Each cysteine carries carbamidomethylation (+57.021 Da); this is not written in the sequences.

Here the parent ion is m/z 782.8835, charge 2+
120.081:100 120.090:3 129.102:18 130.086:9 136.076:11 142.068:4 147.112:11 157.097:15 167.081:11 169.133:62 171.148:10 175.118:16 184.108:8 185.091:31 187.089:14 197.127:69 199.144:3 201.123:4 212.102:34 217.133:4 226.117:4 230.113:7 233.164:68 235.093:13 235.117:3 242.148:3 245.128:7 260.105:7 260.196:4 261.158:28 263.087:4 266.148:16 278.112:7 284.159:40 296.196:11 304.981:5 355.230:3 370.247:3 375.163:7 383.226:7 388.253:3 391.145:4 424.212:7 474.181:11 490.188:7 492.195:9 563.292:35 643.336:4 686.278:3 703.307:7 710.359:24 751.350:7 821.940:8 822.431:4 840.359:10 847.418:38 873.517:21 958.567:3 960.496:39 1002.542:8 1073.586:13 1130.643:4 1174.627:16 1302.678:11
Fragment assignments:
175.118: y1
563.292: y4
710.359: y5
847.418: y6
424.212: y6++
960.496: y7
1073.586: y8
1174.627: y9
263.087: b2
391.145: b3
492.195: b4
643.336: y10-NH3++
474.181: b4-H2O
235.093: a2
120.081: imm(F)
136.076: imm(Y)
Shortlist:
  MMQTILHFPQYR [near certain]
Precursor error: -10.6 ppm
Share of listed intensity explained: 35%
Bonds covered: 8 of 11
From protein: Nucleolar pre-ribosomal-associated protein 1 (Urb1, Q571H0)
Protein's organism: Mus musculus
Order taken from the database: P9-Y11

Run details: The biological material was derived from Mus musculus. Recorded for this sample: material: male germ cells; fraction: fraction 5. The enzyme used for digestion was trypsin. The measurements used Q Exactive HF as the mass spectrometer and HCD for fragmentation.